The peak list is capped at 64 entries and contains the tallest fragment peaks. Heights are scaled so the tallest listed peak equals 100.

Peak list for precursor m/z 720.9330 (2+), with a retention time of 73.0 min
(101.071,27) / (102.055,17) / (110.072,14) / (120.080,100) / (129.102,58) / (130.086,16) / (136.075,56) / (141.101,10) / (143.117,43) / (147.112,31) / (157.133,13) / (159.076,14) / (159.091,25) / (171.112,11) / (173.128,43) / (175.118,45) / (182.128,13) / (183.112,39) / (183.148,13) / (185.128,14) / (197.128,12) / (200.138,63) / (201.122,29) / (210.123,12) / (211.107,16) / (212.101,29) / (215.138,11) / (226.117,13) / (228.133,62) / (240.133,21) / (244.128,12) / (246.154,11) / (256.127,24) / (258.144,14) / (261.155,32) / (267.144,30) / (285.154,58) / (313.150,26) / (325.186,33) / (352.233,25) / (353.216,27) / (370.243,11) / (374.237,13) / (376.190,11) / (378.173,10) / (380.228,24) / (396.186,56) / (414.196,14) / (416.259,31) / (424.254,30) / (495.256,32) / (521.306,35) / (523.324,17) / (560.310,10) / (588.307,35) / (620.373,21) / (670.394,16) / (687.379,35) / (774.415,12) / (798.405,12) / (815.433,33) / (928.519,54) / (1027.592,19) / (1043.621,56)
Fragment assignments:
mz,ion
147.112,y1
261.155,y2
374.237,y3
521.306,y4
620.373,y5
1043.621,y9
228.133,b2
285.154,b3
129.102,y1-H2O
130.086,y1-NH3
244.128,y2-NH3
210.123,b2-H2O
211.107,b2-NH3
267.144,b3-H2O
380.228,b4-H2O
101.071,a1
200.138,a2
325.186,internal IPN
424.254,internal PNLV
523.324,internal PNLVV
120.080,F immonium
Candidate sequences:
- QVGIPNLVVFLNK | almost certain, 99%
Elemental formula: C68H113N17O17; Precursor mass error: +1.0 ppm; Share of listed intensity explained: 43%; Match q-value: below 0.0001; Taxon: Phaeodactylum tricornutum; Measured neutral mass: 1439.851 Da; Residues whose order the peaks leave open: Q1-V2, P5-V8

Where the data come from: Material from Phaeodactylum tricornutum was analysed. Recorded for this sample: material: cells. Proteolysis: trypsin. Spectra from Q Exactive Plus.